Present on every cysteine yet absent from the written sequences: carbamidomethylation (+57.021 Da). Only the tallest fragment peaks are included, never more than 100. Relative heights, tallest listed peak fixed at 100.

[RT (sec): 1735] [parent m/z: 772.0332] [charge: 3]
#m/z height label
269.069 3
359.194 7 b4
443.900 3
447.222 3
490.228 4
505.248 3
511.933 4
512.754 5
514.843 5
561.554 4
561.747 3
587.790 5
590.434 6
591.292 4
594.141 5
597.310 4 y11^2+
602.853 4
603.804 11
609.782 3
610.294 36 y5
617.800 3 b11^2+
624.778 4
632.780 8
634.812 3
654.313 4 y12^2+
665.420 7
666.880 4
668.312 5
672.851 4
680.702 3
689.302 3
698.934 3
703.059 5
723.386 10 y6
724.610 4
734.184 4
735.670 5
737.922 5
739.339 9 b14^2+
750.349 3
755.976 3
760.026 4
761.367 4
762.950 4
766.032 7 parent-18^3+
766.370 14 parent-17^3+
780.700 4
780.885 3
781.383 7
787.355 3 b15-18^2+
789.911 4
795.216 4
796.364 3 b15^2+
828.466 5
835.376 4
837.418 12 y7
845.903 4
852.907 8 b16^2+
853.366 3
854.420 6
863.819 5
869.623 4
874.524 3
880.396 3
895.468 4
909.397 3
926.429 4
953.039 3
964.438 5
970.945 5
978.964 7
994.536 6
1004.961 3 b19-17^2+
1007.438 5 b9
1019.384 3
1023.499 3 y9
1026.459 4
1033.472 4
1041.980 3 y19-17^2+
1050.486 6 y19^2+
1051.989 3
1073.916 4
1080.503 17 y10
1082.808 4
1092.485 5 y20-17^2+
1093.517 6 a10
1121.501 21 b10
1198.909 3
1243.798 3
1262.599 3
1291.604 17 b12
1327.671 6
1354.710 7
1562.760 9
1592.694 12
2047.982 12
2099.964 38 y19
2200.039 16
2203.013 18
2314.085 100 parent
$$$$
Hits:
#1 LTGSYYHNANLGN[Deamidated]ANIYSANR	0.85
Mods: deamidation on N13
Matched intensity: 48%
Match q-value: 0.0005
Species: Flavobacterium johnsoniae
Neutral mass: 2313.078 Da
Order not fixed by the main ion series: L1-T2, G3-S4, Y5-A9, N13-A14, Y17-R21

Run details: The sample material stems from Flavobacterium johnsoniae. The proteins were cleaved with trypsin. These spectra were measured on timsTOF Pro.